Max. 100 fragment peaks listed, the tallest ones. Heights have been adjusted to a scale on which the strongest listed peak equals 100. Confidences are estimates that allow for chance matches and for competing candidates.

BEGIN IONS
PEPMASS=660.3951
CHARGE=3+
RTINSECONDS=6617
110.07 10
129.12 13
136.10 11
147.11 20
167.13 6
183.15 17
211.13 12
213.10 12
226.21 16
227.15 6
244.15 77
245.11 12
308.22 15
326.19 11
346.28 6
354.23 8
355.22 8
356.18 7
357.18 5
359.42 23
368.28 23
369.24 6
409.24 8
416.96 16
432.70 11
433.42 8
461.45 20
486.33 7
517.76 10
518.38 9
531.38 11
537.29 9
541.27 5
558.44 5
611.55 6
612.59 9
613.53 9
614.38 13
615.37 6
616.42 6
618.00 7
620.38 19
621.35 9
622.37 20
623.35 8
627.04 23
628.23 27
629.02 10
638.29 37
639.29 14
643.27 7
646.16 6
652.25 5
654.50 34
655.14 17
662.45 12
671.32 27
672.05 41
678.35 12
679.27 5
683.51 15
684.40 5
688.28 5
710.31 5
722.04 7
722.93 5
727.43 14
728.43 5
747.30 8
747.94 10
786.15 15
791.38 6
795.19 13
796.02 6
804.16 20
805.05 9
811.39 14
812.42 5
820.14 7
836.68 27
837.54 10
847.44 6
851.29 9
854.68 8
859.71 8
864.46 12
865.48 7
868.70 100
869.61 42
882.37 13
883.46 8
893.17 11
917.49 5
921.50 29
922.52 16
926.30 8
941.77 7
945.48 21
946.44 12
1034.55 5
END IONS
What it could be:
1. PPLTGATPPLIGHLKLEPK, probability 99%
Modifications: none
Theoretical neutral mass: 1978.1615 Da
Mass error: +1.0 ppm
Bonds covered: 15 of 18
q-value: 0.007
Neutral mass: 1978.163 Da
Stretches of unproven order: G5-A6
What each peak is:
* 147.11 = y(1)
* 244.15 = y(2)
* 486.33 = y(4)
* 614.38 = y(5)
* 727.43 = y(6)
* 864.46 = y(7)
* 432.70 = y(7)++
* 921.50 = y(8)
* 461.45 = y(8)++
* 1034.55 = y(9)
* 517.76 = y(9)++
* 671.32 = y(12)++
* 722.04 = y(13)++
* 786.15 = y(15)++
* 836.68 = y(16)++
* 893.17 = y(17)++
* 308.22 = b(3)
* 409.24 = b(4)
* 537.29 = b(6)
* 638.29 = b(7)
* 416.96 = b(9)++
* 945.48 = b(10)
* 627.04 = b(13)++
* 683.51 = b(14)++
* 747.94 = b(15)++
* 804.16 = b(16)++
* 868.70 = b(17)++
* 847.44 = y(7)-NH3
* 167.13 = a(2)
* 654.50 = precursor-H2O+++
* 110.07 = immonium H
* 615.37 = y(5) isotope
* 639.29 = b(7) isotope
* 728.43 = y(6) isotope
* 865.48 = y(7) isotope
* 922.52 = y(8) isotope
* 946.44 = b(10) isotope

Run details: This one is from Mus musculus. Recorded for this sample: material: foetal testis; time: embryonic day 16.5; genotype: Spocd1 HA-tagged (Spocd1HA/+); treatment: benzonase; extract: anti-HA immunoprecipitation. The proteins underwent trypsin digestion. Fragmentation: HCD; instrument: Orbitrap Fusion Lumos. Fragment m/z values are accurate only to about 0.5.